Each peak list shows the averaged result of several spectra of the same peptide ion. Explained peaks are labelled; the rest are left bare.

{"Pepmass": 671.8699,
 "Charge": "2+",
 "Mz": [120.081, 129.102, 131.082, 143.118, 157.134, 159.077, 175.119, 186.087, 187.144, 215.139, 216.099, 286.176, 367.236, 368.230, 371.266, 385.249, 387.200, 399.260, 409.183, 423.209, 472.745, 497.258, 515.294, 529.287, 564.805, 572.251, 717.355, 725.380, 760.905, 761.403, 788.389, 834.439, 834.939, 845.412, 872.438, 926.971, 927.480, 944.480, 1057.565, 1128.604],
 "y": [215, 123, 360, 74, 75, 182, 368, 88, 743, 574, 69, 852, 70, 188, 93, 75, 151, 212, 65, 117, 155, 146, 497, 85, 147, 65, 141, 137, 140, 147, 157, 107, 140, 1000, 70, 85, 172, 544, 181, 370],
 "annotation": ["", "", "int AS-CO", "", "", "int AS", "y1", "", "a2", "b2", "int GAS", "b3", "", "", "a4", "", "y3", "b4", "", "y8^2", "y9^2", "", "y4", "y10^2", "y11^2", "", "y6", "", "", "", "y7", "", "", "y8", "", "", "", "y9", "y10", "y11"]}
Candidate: TIALVGASDKPDR
Posterior probability: 99%
Mods: none
Intensity explained: 76%
Cleavages seen: 9 of 12
Source protein: Uncharacterized protein YccU (yccU, P75874)
Species: Escherichia coli
Residues the ladder does not order: T1-I2, S8-D9, P11-D12

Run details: Sampled organism(s): Escherichia coli. Method used for fragmentation: HCD.